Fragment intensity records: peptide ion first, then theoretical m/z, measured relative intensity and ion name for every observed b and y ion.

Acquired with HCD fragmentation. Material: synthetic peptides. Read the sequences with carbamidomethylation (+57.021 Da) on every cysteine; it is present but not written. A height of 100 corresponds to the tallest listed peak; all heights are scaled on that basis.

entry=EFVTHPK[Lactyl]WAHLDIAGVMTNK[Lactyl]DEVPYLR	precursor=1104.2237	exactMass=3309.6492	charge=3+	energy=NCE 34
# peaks
175.119,39% <y(1)>; 277.118,38% <b(2)>; 376.187,10% <b(3)>; 451.266,7% <y(3)>; 477.234,5% <b(4)>; 548.319,91% <y(4)>; 614.293,26% <b(5)>; 647.388,31% <y(5)>; 653.322,28% <b(10)++>; 653.836,24% <y(10)++>
709.864,9% <b(11)++>; 767.378,100% <b(12)++>; 768.890,15% <y(12)++>; 776.430,43% <y(6)>; 823.920,20% <b(13)++>; 859.438,10% <b(14)++>; 887.949,25% <b(15)++>; 891.457,34% <y(7)>; 911.462,8% <b(7)>; 937.483,5% <b(16)++>
1091.573,18% <y(8)>; 1097.542,11% <b(8)>; 1168.579,39% <b(9)>; 1205.616,30% <y(9)>; 1305.637,11% <b(10)>; 1306.664,54% <y(10)>; 1437.704,56% <y(11)>; 1533.749,7% <b(12)>; 1536.773,16% <y(12)>; 1593.794,44% <y(13)>
1664.831,30% <y(14)>; 1777.915,10% <y(15)>; 1892.942,8% <y(16)>

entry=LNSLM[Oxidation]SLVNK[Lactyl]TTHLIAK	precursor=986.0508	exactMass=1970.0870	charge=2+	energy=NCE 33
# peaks
147.113,24% <y(1)>; 218.150,30% <y(2)>; 228.134,43% <b(2)>; 315.166,60% <b(3)>; 331.234,22% <y(3)>; 444.318,12% <y(4)>; 575.286,100% <b(5)>; 581.377,27% <y(5)>; 682.425,15% <y(6)>; 783.472,28% <y(7)>
872.487,5% <y(15)++>; 983.588,20% <y(8)>; 1097.631,65% <y(9)>; 1196.700,61% <y(10)>; 1309.784,18% <y(11)>; 1396.816,46% <y(12)>; 1527.784,7% <b(13)>; 1543.851,15% <y(13)>

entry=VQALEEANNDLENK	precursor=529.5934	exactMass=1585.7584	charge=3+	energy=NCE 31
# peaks
131.081,5% <y(2)++>; 147.113,53% <y(1)>; 228.134,88% <b(2)>; 252.145,11% <y(4)++>; 261.156,87% <y(2)>; 299.171,100% <b(3)>; 390.198,47% <y(3)>; 412.255,63% <b(4)>; 503.282,67% <y(4)>; 541.298,48% <b(5)>
618.309,49% <y(5)>; 670.341,33% <b(6)>; 732.352,52% <y(6)>; 741.378,15% <b(7)>; 744.352,1% <y(13)++>; 846.395,39% <y(7)>; 855.421,3% <b(8)>; 917.432,16% <y(8)>; 1046.475,4% <y(9)>; 1084.491,5% <b(10)>
1175.517,3% <y(10)>